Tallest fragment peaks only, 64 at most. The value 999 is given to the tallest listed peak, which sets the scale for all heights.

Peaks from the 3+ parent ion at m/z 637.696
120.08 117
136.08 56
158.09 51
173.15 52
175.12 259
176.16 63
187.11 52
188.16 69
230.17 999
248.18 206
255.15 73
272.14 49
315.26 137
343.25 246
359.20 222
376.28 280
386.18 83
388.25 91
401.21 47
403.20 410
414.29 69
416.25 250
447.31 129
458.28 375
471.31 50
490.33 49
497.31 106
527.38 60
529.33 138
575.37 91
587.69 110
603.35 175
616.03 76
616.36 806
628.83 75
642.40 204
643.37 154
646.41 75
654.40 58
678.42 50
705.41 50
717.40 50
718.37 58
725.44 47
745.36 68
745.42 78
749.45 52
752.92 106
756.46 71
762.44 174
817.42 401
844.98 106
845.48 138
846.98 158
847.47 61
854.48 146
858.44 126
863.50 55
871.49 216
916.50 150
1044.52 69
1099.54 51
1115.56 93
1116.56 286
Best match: (+229.16)-LALDM(+15.99)EINAYRK(+229.16) (90%)
Formula: C79[13C]8H145N19[15N]2O24S; Theoretical neutral mass: 1910.0701 Da; Matched intensity: 35%; Bonds covered: 6 of 11; Protein match: Lamin-B2 (LMNB2, Q03252); Protein positions: 382-393; Taxon: Homo sapiens; Observed mass: 1910.066 Da; Order not fixed by the main ion series: M5-E6, I7-R11
Peak annotations:
376.28 y1
497.31 y6²⁺
343.25 b1
414.29 b2
527.38 b3
642.40 b4
678.42 y3-NH3
749.45 y4-NH3
863.50 y5-NH3
725.44 b5-CH4SO
854.48 b6-CH4SO
315.26 a1
616.36 precursor-CH4SO³⁺
136.08 imm Y
230.17 whole tag
Likely interfering peptide: (+229.16)-WINLDNNR (2+), giving y1 175.12, y3 403.20, b2 529.33, b3 643.37, y6 745.36, b4 756.46, y7 858.44, b5 871.49

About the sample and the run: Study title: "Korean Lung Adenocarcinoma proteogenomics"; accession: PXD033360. organism=Homo sapiens. The sample: material: lung tissue; clinical group: never-smoker lung adenocarcinoma without EGFR or ALK alteration; extract: tryptic peptides, high-pH reversed-phase fraction, global proteome; fraction: 10. The digestion used trypsin. These are HCD spectra acquired on Q Exactive.